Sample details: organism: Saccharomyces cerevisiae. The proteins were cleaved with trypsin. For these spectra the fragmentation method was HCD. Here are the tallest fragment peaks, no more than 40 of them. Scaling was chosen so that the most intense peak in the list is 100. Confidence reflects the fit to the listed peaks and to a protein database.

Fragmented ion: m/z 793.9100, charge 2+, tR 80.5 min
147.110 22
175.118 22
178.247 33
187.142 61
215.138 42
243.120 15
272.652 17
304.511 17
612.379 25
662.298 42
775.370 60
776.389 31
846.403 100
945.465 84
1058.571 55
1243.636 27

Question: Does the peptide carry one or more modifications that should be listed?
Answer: No modifications to list.

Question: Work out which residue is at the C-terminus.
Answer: R = arginine.

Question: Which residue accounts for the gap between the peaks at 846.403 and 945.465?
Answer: The match is valine (V): gap 99.062, residue mass 99.068.

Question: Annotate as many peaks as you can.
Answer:
175.118 y1
187.142 a2
215.138 b2
775.370 y7
846.403 y8
945.465 y9
1058.571 y10
1243.636 y12

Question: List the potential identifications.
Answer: TLEGQLVAINNSGDR [0.99]

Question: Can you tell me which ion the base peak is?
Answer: The peak at m/z 846.403 belongs to y8, i.e. the last 8 residues (AINNSGDR), charge 1+.